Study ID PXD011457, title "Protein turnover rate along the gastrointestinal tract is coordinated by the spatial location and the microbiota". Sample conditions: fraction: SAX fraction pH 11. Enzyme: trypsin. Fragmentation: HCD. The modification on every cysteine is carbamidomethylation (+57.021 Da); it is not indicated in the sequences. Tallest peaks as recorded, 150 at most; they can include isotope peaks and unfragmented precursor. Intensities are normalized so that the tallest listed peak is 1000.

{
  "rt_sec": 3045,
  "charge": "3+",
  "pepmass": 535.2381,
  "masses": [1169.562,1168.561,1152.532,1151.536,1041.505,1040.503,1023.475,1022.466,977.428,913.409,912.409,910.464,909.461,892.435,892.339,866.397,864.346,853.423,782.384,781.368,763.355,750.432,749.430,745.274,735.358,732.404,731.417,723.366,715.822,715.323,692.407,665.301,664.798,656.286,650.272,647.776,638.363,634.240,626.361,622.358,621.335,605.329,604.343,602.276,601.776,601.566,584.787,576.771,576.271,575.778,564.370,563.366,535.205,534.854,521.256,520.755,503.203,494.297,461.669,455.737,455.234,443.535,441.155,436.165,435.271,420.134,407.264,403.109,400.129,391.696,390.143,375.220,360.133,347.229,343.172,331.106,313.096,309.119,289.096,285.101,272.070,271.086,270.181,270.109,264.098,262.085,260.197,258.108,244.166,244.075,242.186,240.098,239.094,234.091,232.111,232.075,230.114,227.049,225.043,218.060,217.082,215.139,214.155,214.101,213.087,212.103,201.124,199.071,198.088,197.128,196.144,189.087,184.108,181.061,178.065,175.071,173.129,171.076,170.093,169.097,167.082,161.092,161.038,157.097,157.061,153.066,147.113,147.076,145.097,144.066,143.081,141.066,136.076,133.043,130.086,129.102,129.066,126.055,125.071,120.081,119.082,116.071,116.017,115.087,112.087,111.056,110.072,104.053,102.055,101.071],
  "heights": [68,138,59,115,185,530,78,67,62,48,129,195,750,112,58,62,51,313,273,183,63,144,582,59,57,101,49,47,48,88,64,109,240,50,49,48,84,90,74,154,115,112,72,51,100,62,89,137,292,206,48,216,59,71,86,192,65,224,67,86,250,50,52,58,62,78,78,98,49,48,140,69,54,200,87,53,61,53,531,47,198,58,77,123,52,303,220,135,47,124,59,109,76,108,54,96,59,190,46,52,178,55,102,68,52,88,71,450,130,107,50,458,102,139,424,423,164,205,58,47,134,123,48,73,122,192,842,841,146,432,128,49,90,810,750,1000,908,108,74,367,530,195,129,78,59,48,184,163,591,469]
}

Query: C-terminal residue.
It is lysine (K).

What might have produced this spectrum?
SSTCQMCGERFLK
Confidence in the match: firm, 99%

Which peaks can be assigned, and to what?
147.113 is y1; 260.197 is y2; 407.264 is y3; 563.366 is y4; 692.407 is y5; 749.430 is y6; 375.220 is y6++; 909.461 is y7; 455.234 is y7++; 1040.503 is y8; 520.755 is y8++; 1168.561 is y9; 584.787 is y9++; 664.798 is y10++; 443.535 is y10+++; 715.323 is y11++; 175.071 is b2; 129.102 is y1-H2O; 130.086 is y1-NH3; 242.186 is y2-H2O; 731.417 is y6-H2O; 732.404 is y6-NH3; 892.435 is y7-NH3; 1023.475 is y8-NH3; 1151.536 is y9-NH3; 575.778 is y9-H2O++; 576.271 is y9-NH3++; 656.286 is y10-NH3++; 157.061 is b2-H2O; 258.108 is b3-H2O; 147.076 is a2; 343.172 is internal GER; 390.143 is internal TCQ; 420.134 is internal CQM; 503.203 is internal CGER; 101.071 is imm Q; 102.055 is imm E; 104.053 is imm M; 112.087 is imm R-NH3; 120.081 is imm F; 133.043 is imm C(cam); 455.737 is y7++ 13C; 521.256 is y8++ 13C; 564.370 is y4 13C; 576.771 is y9-NH3++ 13C; 665.301 is y10++ 13C; 715.822 is y11++ 13C; 750.432 is y6 13C; 910.464 is y7 13C; 1041.505 is y8 13C; 1152.532 is y9-NH3 13C; 1169.562 is y9 13C